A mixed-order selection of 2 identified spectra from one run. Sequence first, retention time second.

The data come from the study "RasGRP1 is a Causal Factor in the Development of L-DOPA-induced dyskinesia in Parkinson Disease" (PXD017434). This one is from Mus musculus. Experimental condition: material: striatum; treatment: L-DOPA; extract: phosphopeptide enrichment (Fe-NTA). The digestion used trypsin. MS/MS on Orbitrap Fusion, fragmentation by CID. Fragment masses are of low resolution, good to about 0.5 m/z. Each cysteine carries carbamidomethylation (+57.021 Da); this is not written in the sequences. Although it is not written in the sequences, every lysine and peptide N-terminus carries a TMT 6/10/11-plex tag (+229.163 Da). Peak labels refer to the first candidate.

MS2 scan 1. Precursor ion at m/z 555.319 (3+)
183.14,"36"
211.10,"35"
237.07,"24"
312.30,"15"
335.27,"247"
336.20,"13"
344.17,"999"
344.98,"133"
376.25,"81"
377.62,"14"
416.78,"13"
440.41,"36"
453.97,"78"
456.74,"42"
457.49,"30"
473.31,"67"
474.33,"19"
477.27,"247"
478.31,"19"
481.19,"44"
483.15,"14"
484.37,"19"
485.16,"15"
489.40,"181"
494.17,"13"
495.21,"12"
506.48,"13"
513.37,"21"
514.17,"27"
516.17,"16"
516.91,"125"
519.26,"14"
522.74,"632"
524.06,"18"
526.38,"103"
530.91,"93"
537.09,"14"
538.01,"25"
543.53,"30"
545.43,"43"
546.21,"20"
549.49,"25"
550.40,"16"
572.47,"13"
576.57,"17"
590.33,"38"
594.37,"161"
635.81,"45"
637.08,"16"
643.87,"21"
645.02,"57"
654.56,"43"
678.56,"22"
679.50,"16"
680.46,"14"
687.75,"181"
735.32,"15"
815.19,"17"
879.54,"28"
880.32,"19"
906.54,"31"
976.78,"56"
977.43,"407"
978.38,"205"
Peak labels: y1+ 376.25, y2+ 477.27, y3+ 590.33, y4++ 344.17, y7++ 456.74, b6+ 906.54, b7+ 977.43, b7++ 489.40, b9++ 594.37, b7-H3PO4+ 879.54, b7-H3PO4++ 440.41, b9-H3PO4++ 545.43, b10-H2O++ 635.81, precursor-H3PO4+++ 522.74, y2+ M+1 478.31, b7+ M+1 978.38
Ranking: {"ELLS(ph)PGAPLTK": 0.99}
Eluted at 140.7 min

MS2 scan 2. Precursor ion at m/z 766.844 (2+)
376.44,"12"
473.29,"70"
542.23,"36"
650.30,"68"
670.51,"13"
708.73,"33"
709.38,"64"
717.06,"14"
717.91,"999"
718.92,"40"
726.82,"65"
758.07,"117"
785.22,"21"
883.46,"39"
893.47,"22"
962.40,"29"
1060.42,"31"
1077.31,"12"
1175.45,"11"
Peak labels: y1+ 376.44, y3+ 650.30, y5+ 893.47, y6+ 1060.42, y7+ 1175.45, b2+ 473.29, b5+ 883.46, y6-H3PO4+ 962.40, b3-H3PO4+ 542.23, b4-H3PO4+ 670.51, precursor-H3PO4++ 717.91, precursor-H2O++ 758.07
Ranking: {"QDS(ph)QDNCK": 0.99}
Eluted at 26.9 min